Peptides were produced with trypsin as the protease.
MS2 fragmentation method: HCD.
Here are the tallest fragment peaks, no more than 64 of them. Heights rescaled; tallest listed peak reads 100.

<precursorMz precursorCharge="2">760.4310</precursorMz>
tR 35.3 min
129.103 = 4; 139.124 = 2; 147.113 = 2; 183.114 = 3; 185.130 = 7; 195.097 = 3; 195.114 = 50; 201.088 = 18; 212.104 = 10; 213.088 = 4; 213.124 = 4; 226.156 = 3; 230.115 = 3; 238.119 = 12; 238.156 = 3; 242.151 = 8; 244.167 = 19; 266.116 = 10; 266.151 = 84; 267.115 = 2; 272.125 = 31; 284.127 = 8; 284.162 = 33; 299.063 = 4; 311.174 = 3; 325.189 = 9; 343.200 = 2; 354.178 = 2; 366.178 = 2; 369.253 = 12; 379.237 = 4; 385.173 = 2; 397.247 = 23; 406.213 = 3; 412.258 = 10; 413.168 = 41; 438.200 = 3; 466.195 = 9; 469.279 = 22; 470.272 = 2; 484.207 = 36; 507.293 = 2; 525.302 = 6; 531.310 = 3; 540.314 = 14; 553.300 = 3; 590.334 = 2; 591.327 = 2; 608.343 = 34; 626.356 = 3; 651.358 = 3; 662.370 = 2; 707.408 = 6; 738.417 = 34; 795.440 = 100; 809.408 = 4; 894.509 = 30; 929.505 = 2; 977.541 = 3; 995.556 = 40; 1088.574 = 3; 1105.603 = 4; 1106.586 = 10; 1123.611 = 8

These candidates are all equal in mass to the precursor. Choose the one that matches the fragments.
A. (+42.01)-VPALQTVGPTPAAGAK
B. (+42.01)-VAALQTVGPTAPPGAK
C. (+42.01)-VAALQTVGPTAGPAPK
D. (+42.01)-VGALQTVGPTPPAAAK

Answer C: (+42.01)-VAALQTVGPTAGPAPK. Matched b and y ions by option: 1 for A, 13 for B, 15 for C and 1 for D.

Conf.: 99%
Peak assignments: 129.10 [y(1)-H2O], 147.11 [y(1)], 185.13 [a(2)], 195.11 [b(2)-H2O], 212.10 [int(QT-H2O)], 213.12 [b(2)], 226.16 [y(2)-H2O], 230.12 [int(QT)], 242.15 [int(LQ)], 244.17 [y(2)], 266.15 [b(3)-H2O], 284.16 [b(3)], 325.19 [int(LQT-H2O)], 343.20 [int(LQT)], 369.25 [a(4)], 379.24 [b(4)-H2O], 397.25 [b(4)], 412.26 [y(4)], 469.28 [y(5)], 507.29 [b(5)-H2O], 525.30 [b(5)], 540.31 [y(6)], 553.30 [y(12)-H2O^2], 608.34 [b(6)-H2O], 626.36 [b(6)], 707.41 [b(7)-H2O], 738.42 [y(8)], 795.44 [y(9)], 894.51 [y(10)], 977.54 [y(11)-H2O], 995.56 [y(11)], 1105.60 [y(12)-H2O], 1106.59 [y(12)-NH3], 1123.61 [y(12)]